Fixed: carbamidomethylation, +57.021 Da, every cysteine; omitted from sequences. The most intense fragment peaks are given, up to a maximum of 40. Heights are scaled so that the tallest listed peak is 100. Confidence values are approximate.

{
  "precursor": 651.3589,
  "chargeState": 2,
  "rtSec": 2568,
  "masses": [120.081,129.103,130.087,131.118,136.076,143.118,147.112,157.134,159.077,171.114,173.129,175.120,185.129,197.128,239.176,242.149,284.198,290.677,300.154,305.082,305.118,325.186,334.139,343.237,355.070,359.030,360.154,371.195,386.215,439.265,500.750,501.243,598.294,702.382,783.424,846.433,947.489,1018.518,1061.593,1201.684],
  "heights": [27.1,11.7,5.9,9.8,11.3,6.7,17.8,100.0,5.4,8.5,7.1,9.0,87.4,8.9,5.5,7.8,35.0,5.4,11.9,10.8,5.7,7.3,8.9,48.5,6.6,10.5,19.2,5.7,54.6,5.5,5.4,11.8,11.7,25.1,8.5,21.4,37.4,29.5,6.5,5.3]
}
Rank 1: ALVATGSPFDPVK
P(correct): 99%
Modified residues: none; Elemental formula: C60H96N14O18; Error: +0.4 ppm; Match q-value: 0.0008; Stretches of unproven order: A1-L2, G6-S7, P8-D10, P11-V12
Explained peaks:
157.134	a2
185.129	b2
343.237	y3
947.489	y9
284.198	b3
1018.518	y10
120.081	imm(F)
702.382	y6
846.433	y8
360.154	internal PFD
147.112	y1
501.243	y10-NH3 2+
129.103	y1-H2O
197.128	internal PV
171.114	internal VA
143.118	internal VA-CO
130.087	y1-NH3
159.077	internal TG
500.750	y10-H2O 2+

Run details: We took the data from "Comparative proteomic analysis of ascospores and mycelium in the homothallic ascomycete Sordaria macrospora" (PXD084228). The sample material stems from Sordaria macrospora. The sample: genotype: wild type; medium: SWG medium. Protease: trypsin. Which instrument and fragmentation? Q Exactive HF and HCD.